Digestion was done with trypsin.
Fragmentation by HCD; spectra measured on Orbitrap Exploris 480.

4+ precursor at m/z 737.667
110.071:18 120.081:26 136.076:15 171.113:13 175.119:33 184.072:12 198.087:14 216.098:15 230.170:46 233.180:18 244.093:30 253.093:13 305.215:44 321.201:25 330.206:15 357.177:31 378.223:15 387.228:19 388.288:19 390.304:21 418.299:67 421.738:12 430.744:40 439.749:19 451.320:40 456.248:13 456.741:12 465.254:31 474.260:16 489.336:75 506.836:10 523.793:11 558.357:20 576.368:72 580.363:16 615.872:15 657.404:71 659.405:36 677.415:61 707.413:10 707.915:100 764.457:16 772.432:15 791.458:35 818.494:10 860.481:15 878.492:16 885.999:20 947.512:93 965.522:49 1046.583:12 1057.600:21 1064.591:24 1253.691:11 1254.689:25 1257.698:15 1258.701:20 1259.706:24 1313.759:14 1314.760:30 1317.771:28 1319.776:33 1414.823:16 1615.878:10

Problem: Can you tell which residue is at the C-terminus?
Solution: K, lysine.

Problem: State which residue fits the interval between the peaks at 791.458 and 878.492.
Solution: The peaks are 87.034 apart, matching serine (S) with residue mass 87.032.

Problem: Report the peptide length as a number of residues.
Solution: Its length is 20 residues.

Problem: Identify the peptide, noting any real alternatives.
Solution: (tmtpro)-LASTNSSVLGADLPSSMK(tmtpro)EK(tmtpro)
Probability correct: 99%

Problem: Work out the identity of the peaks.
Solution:
ion	m/z
y7++	707.915
b7-H2O	947.512
b2	489.336
b3	576.368
b1	418.299
b4	677.415
b7	965.522
whole tag	305.215
y1	451.320
b4-H2O	659.405
b5	791.458
internal LGAD	357.177
internal GAD	244.093
y6	1317.771
b8	1064.591
a1	390.304
y11++	885.999
b3-H2O	558.357
y8++	764.457
y7	1414.823
b6	878.492
y2	580.363
y5++	615.872
internal TN	216.098
b6-H2O	860.481
internal TN-H2O	198.087
internal LG	171.113
b8-H2O	1046.583
y3++	506.836

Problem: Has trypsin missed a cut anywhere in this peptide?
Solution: missed=1; after K18.

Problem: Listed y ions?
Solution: y1, y2, y3, y5, y6, y7, y8 and y11.